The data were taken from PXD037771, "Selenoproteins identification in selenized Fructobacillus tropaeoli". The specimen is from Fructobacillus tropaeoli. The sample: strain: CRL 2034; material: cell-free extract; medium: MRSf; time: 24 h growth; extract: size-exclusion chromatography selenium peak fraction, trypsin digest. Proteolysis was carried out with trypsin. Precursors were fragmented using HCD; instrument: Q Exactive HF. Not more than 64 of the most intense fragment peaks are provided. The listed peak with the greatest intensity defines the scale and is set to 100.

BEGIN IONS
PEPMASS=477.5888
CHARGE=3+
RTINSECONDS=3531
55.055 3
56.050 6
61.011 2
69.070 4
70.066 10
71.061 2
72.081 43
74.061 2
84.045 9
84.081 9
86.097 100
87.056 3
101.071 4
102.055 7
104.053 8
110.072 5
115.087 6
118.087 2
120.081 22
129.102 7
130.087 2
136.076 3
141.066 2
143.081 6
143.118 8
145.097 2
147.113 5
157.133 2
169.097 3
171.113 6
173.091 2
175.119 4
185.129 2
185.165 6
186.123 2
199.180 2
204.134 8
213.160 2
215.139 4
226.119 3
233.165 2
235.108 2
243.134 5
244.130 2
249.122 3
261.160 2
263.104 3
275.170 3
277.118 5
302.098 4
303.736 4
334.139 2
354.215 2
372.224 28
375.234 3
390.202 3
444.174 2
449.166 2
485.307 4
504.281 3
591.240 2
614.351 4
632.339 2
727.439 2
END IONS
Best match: AAADDFILEIPAGK
Assignment confidence: 0.99
Next best: nothing close
PTMs: none
Elemental formula: C65H103N15O21
Calculated monoisotopic mass: 1429.7453 Da
Share of listed intensity explained: 64%
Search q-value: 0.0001
Protein: NUDIX family (MutT) (R53137_KAKDMLNK_00563, A0ABN9YP03)
Position in protein: 64-77
Species: Fructobacillus tropaeoli
Order not shown by the fragments: A3-D5
Matched peaks: 147.113 = y1, 74.061 = y1²⁺, 204.134 = y2, 275.170 = y3, 372.224 = y4, 485.307 = y5, 614.351 = y6, 727.439 = y7, 143.081 = b2, 444.174 = b5, 591.240 = b6, 129.102 = y1-H2O, 130.087 = y1-NH3, 354.215 = y4-H2O, 115.087 = a2, 186.123 = a3, 169.097 = int. PA, 215.139 = int. LE-CO, 226.119 = int. PAG, 233.165 = int. FI-CO, 235.108 = int. DF-CO, 243.134 = int. LE, 261.160 = int. FI, 263.104 = int. DF, 302.098 = int. ADD, 449.166 = int. ADDF, 70.066 = imm. P, 84.045 = imm. E-H2O, 84.081 = imm. K-NH3, 86.097 = imm. L/I, 102.055 = imm. E, 120.081 = imm. F